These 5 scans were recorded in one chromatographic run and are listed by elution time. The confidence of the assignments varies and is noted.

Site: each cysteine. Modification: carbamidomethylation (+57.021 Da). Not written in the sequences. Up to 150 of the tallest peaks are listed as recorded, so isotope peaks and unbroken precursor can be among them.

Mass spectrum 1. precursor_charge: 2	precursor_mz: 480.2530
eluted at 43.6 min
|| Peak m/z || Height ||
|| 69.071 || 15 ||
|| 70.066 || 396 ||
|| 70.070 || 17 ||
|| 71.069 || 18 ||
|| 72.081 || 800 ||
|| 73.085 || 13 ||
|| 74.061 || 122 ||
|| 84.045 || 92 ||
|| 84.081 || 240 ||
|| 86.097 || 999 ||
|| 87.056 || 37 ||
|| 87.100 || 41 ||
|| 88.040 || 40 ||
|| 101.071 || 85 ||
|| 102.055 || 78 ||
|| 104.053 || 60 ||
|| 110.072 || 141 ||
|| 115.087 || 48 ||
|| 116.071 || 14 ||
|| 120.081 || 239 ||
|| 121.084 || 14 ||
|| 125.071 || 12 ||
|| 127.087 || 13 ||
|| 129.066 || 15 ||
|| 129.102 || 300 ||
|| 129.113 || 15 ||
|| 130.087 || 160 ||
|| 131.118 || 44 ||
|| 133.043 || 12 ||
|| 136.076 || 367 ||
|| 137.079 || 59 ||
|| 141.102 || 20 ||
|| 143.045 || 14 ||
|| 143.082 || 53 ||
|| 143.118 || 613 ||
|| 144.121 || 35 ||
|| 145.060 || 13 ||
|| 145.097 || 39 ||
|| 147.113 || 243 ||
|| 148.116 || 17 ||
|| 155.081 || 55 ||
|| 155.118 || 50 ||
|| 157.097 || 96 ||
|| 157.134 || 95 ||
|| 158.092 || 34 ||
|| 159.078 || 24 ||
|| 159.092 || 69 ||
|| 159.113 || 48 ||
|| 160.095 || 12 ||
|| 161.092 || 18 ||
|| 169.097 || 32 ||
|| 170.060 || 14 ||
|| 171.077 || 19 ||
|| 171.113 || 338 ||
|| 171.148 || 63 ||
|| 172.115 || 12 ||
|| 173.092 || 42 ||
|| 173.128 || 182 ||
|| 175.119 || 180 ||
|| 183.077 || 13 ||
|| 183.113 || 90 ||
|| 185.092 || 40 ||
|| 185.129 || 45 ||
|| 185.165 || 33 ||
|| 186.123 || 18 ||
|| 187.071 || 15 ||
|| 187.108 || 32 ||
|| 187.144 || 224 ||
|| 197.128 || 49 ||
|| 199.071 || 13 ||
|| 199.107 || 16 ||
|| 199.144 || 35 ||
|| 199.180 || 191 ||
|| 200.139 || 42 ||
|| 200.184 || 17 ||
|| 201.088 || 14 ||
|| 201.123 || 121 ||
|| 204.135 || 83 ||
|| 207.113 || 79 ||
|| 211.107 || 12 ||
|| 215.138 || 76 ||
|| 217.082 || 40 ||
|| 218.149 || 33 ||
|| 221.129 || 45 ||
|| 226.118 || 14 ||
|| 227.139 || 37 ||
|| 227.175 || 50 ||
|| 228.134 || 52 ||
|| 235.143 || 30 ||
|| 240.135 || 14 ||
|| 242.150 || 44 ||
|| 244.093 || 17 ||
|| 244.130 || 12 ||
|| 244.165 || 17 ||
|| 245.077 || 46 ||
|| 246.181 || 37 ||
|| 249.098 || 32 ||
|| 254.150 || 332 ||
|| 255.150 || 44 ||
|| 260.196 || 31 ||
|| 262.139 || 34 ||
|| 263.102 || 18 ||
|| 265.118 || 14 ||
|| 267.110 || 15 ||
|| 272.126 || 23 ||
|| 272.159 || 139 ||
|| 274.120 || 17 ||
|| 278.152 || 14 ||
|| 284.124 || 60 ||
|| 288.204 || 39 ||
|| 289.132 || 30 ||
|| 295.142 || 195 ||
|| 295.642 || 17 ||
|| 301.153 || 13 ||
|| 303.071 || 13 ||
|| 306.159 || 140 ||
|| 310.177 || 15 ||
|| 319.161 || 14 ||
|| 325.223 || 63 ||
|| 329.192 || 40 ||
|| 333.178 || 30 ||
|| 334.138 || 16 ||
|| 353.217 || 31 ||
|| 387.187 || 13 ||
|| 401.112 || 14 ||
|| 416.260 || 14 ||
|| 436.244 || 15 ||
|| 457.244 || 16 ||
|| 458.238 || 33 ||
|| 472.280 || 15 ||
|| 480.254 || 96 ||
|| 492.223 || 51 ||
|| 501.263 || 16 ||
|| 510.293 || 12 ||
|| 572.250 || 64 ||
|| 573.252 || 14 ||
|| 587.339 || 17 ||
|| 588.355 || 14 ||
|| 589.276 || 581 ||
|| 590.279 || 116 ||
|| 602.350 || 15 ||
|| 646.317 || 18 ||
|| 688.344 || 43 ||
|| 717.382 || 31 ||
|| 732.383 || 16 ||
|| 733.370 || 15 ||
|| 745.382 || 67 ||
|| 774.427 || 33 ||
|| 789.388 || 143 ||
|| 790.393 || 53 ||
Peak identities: 175.119 (y(1)), 306.159 (y(2)), 492.223 (y(4)), 589.276 (y(5)), 295.142 (y(5)++), 688.344 (y(6)), 789.388 (y(7)), 171.113 (b(2)), 272.159 (b(3)), 158.092 (y(1)-NH3), 289.132 (y(2)-NH3), 572.250 (y(5)-NH3), 254.150 (b(3)-H2O), 353.217 (b(4)-H2O), 143.118 (a(2)), 244.165 (a(3)), 480.254 (prec++), 284.124 (internal PGE), 70.066 (imm P), 72.081 (imm V), 74.061 (imm T), 84.045 (imm E-H2O), 102.055 (imm E), 104.053 (imm M), 129.113 (imm R), 71.069 (imm P M+1), 73.085 (imm V M+1), 144.121 (a(2) M+1), 172.115 (b(2) M+1), 295.642 (y(5)++ M+1), 573.252 (y(5)-NH3 M+1), 590.279 (y(5) M+1), 790.393 (y(7) M+1)
Rank 1: AVTVPGEMR
ID confidence: probable
Alternatives: n/a
Formula: C40H70N12O13S

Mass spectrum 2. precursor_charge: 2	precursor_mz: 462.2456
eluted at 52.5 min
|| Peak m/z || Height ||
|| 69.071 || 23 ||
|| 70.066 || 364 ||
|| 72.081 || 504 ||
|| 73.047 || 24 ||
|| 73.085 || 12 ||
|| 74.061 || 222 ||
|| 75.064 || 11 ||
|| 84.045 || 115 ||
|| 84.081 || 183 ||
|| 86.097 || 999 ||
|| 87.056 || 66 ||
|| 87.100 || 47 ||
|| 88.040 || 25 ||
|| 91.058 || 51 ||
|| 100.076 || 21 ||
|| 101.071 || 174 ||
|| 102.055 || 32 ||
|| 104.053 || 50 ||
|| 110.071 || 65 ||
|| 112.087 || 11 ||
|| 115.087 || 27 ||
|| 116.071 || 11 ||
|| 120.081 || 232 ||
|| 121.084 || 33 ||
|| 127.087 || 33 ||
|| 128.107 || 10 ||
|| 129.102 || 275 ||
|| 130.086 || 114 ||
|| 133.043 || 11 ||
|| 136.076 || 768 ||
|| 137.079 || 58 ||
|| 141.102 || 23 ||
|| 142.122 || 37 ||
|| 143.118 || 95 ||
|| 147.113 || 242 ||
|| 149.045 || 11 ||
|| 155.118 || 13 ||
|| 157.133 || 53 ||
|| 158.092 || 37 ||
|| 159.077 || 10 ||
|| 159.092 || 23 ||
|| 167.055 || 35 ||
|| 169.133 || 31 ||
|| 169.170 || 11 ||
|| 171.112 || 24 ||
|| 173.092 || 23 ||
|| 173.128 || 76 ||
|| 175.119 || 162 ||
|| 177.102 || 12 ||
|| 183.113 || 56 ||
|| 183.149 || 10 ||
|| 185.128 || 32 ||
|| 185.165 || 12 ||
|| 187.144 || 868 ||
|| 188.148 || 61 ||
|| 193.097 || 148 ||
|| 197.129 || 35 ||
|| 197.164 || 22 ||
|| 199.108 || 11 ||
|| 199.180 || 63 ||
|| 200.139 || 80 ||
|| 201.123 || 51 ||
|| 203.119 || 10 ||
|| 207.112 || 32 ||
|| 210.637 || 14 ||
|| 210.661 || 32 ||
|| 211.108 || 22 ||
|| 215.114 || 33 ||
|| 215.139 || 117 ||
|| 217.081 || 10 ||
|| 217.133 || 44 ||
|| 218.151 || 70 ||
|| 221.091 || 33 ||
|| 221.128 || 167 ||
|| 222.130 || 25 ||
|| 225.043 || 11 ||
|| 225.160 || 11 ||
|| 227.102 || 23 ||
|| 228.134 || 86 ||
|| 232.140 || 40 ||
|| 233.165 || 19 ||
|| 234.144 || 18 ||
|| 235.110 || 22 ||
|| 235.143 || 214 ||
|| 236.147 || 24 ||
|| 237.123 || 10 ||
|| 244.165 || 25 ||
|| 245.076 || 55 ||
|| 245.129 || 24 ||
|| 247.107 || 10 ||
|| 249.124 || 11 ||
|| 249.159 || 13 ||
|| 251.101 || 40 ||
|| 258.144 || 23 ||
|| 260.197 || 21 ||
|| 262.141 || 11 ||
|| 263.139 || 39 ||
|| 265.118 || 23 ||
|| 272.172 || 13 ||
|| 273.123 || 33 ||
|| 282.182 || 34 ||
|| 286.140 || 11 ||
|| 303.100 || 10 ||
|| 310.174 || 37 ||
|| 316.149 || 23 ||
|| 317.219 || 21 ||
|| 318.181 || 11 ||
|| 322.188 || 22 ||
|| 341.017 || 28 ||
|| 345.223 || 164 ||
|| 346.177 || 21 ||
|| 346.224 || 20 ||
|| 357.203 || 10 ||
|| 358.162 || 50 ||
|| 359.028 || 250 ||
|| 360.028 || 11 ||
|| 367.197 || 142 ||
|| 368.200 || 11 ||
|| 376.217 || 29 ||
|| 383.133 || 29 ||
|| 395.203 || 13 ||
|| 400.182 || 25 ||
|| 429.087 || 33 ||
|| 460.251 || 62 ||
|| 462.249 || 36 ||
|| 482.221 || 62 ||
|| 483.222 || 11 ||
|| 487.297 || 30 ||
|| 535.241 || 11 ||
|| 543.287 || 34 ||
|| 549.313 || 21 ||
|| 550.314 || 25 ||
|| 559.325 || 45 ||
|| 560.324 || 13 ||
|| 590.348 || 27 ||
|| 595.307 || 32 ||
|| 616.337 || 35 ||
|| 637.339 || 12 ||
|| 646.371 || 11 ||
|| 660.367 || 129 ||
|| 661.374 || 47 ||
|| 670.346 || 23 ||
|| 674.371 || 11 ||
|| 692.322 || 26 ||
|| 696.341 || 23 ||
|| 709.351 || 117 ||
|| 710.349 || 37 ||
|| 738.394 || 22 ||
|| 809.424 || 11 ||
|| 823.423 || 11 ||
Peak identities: 147.113 (y(1)), 310.174 (y(2)), 367.197 (y(3)), 482.221 (y(4)), 595.307 (y(5)), 709.351 (y(6)), 215.139 (b(2)), 129.102 (y(1)-H2O), 130.086 (y(1)-NH3), 692.322 (y(6)-NH3), 346.177 (y(6)-H2O++), 197.129 (b(2)-H2O), 74.061 (a(1)), 187.144 (a(2)), 193.097 (internal GY-CO), 200.139 (internal LN-CO), 221.091 (internal GY), 228.134 (internal LN), 286.140 (internal LDG), 400.182 (internal NLDG), 84.081 (imm K-NH3), 86.097 (imm L/I), 87.056 (imm N), 88.040 (imm D), 136.076 (imm Y), 75.064 (a(1) M+1), 87.100 (imm L/I M+1), 137.079 (imm Y M+1), 188.148 (a(2) M+1), 368.200 (y(3) M+1), 483.222 (y(4) M+1), 710.349 (y(6) M+1)
Rank 1: TLNLDGYK
ID confidence: probable
Alternatives: n/a
Formula: C41H66N10O14

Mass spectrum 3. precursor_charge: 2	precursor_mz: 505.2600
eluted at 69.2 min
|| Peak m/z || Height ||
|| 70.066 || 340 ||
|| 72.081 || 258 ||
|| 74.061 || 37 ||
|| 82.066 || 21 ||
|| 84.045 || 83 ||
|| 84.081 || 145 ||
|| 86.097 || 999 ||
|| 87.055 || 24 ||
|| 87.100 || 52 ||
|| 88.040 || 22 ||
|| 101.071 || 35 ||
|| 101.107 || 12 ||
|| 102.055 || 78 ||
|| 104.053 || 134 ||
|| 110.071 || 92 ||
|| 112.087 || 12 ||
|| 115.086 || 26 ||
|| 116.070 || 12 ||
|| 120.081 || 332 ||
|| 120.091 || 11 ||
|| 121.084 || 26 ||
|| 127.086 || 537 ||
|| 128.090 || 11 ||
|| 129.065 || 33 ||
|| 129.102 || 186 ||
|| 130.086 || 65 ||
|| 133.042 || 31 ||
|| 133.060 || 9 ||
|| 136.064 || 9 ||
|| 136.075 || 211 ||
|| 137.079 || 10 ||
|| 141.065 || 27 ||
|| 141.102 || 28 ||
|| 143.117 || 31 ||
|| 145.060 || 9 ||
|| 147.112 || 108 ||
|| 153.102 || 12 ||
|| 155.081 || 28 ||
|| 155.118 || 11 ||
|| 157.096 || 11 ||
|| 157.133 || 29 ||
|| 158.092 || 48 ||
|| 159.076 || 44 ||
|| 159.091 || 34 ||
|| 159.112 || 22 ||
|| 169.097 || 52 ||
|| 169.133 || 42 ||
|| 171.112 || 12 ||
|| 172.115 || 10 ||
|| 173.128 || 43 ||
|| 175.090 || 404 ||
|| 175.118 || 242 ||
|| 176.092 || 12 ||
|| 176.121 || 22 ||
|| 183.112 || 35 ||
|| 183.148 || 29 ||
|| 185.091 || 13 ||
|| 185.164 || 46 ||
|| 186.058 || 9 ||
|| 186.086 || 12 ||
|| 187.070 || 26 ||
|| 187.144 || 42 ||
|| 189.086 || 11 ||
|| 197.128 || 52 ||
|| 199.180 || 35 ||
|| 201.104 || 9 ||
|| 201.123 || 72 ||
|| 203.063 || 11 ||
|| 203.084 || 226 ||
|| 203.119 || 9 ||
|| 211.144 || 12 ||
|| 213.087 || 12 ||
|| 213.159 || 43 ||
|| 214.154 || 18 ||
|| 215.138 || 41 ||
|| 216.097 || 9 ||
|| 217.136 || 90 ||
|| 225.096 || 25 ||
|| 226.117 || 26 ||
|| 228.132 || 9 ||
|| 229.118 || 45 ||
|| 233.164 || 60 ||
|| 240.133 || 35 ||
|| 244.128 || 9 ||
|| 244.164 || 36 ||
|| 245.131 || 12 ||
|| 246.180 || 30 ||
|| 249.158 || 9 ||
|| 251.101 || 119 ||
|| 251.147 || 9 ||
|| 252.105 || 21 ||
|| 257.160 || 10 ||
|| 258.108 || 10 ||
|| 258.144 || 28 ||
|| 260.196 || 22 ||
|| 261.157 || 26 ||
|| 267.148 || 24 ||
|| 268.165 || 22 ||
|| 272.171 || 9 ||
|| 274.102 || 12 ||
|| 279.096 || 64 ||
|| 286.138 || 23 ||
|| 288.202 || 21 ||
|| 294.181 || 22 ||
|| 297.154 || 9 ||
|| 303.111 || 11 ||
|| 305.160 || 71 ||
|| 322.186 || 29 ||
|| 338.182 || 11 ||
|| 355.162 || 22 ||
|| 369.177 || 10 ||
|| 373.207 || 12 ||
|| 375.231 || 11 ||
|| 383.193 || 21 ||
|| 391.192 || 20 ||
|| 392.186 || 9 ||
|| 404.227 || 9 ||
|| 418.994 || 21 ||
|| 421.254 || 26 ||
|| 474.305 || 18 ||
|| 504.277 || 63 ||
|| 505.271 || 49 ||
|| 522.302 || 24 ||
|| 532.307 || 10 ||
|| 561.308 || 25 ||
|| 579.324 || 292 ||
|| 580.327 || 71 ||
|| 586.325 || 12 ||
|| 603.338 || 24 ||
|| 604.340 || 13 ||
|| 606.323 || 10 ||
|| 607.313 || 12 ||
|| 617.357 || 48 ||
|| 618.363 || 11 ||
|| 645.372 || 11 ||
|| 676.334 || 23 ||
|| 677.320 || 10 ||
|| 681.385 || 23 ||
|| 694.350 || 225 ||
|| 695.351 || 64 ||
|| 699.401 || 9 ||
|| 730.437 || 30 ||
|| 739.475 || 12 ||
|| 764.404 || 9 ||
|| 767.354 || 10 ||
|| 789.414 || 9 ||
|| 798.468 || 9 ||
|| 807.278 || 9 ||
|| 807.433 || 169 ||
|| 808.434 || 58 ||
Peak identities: 175.118 (y(1)), 322.186 (y(2)), 421.254 (y(3)), 522.302 (y(4)), 579.324 (y(5)), 694.350 (y(6)), 807.433 (y(7)), 203.084 (b(2)), 158.092 (y(1)-NH3), 305.160 (y(2)-NH3), 561.308 (y(5)-H2O), 676.334 (y(6)-H2O), 677.320 (y(6)-NH3), 175.090 (a(2)), 141.065 (internal GT-H2O), 159.076 (internal GT), 173.128 (internal TV-CO), 183.112 (internal TV-H2O), 201.123 (internal TV), 217.136 (internal ML-CO), 229.118 (internal LD), 240.133 (internal GTV-H2O), 245.131 (internal ML), 258.144 (internal GTV), 274.102 (internal DGT), 286.138 (internal LDG), 72.081 (imm V), 74.061 (imm T), 86.097 (imm L/I), 88.040 (imm D), 104.053 (imm M), 112.087 (imm R-NH3), 120.081 (imm F), 87.100 (imm L/I M+1), 121.084 (imm F M+1), 176.092 (a(2) M+1), 176.121 (y(1) M+1), 580.327 (y(5) M+1), 695.351 (y(6) M+1), 808.434 (y(7) M+1)
Rank 1: AMLDGTVFR
ID confidence: confident
Alternatives: n/a
Formula: C44H72N12O13S

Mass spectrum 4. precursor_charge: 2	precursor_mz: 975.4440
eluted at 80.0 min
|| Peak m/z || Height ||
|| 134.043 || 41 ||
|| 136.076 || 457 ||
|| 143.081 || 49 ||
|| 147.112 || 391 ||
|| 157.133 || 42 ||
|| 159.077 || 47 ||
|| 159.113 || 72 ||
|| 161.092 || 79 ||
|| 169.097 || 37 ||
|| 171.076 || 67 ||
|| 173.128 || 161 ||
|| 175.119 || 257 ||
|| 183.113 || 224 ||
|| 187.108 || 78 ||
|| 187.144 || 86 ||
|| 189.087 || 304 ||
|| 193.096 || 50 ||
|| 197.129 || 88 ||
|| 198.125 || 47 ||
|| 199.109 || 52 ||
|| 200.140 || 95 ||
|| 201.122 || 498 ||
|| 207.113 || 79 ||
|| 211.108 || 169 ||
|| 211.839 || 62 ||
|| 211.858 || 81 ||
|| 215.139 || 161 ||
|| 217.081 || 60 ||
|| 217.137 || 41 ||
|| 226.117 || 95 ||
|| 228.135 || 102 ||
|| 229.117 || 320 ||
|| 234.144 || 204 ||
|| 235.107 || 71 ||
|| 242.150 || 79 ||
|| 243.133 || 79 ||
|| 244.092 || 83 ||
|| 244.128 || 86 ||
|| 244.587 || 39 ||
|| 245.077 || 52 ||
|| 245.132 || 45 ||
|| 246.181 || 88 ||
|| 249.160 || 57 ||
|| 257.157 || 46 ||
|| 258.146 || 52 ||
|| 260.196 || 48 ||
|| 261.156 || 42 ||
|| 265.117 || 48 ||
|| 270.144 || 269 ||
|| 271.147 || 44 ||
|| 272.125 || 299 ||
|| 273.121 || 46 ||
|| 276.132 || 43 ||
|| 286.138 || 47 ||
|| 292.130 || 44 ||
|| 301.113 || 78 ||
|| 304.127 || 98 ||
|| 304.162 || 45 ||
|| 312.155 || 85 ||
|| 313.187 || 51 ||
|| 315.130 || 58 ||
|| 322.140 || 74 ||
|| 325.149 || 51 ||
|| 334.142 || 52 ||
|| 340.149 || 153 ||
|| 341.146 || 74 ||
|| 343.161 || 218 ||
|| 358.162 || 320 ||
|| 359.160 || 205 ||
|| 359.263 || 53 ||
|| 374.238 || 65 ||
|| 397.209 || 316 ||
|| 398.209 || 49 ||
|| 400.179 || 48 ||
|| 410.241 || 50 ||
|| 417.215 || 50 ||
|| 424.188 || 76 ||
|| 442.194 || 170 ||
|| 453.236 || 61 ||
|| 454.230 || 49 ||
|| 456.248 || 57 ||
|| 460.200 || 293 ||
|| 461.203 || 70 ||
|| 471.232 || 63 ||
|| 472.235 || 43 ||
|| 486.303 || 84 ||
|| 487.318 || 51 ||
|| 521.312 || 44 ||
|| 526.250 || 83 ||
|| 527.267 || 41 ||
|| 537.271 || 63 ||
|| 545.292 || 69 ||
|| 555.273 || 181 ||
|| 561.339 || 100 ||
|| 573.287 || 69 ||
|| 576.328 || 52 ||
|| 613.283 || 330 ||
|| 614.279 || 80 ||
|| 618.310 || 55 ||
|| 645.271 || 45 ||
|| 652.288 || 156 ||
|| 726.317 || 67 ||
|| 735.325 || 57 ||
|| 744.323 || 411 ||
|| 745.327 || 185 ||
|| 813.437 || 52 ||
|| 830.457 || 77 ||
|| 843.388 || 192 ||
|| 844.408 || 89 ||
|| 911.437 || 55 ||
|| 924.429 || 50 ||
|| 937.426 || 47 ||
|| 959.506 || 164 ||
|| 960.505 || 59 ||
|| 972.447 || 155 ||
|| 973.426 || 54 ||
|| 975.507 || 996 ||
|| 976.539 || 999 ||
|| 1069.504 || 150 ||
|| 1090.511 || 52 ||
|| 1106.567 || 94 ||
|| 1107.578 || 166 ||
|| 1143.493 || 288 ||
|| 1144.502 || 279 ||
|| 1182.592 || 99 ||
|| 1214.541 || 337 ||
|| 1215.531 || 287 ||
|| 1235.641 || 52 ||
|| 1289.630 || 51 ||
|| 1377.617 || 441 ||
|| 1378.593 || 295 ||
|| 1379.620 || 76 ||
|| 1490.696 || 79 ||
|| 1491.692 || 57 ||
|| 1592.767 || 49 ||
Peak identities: none
Rank 1: unidentified

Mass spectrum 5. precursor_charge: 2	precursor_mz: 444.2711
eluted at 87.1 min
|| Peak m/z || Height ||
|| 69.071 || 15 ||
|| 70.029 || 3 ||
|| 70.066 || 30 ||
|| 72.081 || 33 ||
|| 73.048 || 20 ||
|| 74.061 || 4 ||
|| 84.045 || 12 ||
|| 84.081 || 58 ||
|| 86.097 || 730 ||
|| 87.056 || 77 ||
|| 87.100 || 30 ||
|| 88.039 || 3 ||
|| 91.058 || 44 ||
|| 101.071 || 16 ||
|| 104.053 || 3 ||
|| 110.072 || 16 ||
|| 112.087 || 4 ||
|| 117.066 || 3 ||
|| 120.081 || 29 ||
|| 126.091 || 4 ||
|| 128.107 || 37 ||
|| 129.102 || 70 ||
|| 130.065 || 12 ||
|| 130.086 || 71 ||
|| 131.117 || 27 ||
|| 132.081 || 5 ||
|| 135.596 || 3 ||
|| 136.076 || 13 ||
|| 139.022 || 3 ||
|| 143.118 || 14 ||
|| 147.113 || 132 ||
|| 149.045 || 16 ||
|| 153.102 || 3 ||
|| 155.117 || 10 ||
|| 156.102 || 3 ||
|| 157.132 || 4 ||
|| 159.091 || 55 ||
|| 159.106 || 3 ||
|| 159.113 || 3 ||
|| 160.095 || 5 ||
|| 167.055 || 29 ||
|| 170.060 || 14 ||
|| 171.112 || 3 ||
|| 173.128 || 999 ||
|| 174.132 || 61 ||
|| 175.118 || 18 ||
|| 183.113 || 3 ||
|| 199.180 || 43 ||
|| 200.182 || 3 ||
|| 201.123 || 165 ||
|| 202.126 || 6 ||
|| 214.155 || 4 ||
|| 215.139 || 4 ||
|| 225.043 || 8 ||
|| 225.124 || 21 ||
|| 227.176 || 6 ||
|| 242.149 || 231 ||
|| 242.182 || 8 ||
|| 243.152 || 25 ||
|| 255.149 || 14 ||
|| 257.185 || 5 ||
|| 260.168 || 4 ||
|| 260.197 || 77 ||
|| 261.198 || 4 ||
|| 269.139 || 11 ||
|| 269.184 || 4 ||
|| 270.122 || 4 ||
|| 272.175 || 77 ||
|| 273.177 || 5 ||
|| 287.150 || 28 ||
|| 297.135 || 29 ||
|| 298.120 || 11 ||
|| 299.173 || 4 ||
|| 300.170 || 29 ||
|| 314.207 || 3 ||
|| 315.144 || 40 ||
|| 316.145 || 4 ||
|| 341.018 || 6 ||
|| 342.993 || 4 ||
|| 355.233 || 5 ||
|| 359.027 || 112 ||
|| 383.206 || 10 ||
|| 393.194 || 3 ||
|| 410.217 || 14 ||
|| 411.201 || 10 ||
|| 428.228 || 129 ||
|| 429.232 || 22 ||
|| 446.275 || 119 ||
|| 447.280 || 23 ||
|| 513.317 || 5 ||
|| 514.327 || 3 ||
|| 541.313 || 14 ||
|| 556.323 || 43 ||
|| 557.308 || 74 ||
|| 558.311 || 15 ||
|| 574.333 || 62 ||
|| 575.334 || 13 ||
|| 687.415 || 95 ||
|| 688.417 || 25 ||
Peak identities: 147.113 (y(1)), 260.197 (y(2)), 446.275 (y(3)), 574.333 (y(4)), 687.415 (y(5)), 201.123 (b(2)), 314.207 (b(3)), 129.102 (y(1)-H2O), 130.086 (y(1)-NH3), 556.323 (y(4)-H2O), 557.308 (y(4)-NH3), 183.113 (b(2)-H2O), 173.128 (a(2)), 199.180 (internal LI-CO), 214.155 (internal IQ-CO), 227.176 (internal LI), 242.149 (internal IQ), 272.175 (internal WI-CO), 287.150 (internal QW-CO), 300.170 (internal WI), 315.144 (internal QW), 355.233 (internal LIQ), 428.228 (internal IQW), 541.313 (internal LIQW), 84.045 (imm Q-NH3), 84.081 (imm K-NH3), 86.097 (imm L/I), 101.071 (imm Q), 159.091 (imm W), 87.100 (imm L/I M+1), 160.095 (imm W M+1), 174.132 (a(2) M+1), 200.182 (internal LI-CO M+1), 202.126 (b(2) M+1), 243.152 (internal IQ M+1), 261.198 (y(2) M+1), 273.177 (internal WI-CO M+1), 316.145 (internal QW M+1), 429.232 (internal IQW M+1), 447.280 (y(3) M+1), 558.311 (y(4)-NH3 M+1), 575.334 (y(4) M+1), 688.417 (y(5) M+1)
Rank 1: SLIQWIK
ID confidence: probable
Alternatives: n/a
Formula: C43H70N10O10

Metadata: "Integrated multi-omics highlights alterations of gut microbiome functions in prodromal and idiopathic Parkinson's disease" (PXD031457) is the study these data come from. enzyme=trypsin. The instrument used was Q Exactive HF.